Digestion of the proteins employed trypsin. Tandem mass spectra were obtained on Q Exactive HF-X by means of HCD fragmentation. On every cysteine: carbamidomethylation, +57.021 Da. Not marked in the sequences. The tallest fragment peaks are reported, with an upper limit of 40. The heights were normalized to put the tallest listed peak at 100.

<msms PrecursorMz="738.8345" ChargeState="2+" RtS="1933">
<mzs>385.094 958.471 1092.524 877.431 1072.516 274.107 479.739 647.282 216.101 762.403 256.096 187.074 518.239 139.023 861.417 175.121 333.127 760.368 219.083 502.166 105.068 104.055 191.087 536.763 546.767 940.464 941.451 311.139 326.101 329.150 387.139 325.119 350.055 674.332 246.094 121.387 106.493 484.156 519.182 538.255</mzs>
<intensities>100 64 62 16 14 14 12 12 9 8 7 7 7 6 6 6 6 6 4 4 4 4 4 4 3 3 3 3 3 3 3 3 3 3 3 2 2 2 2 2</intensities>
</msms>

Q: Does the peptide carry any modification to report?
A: No, there is none to report.

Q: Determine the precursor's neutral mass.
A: With 1.00728 as the proton mass, (m/z − 1.00728) × 2 = 1475.654 Da.

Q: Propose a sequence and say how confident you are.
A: GESMNPTLENNDR
Match confidence: 0.99
Other contenders: n/a

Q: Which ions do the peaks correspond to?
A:
* 104.055 = M immonium
* 175.121 = y1
* 187.074 = b2
* 191.087 = int SM-28
* 219.083 = int SM
* 246.094 = int MN
* 256.096 = b3-18
* 274.107 = b3
* 333.127 = int SMN
* 387.139 = b4-18
* 479.739 = y8^2
* 502.166 = b5-17
* 518.239 = y4
* 536.763 = y9^2
* 647.282 = y5
* 760.368 = y6
* 861.417 = y7
* 940.464 = y8-18
* 941.451 = y8-17
* 958.471 = y8
* 1072.516 = y9

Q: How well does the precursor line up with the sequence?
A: Using the theoretical m/z of 738.8228, one obtains an error of +15.8 ppm.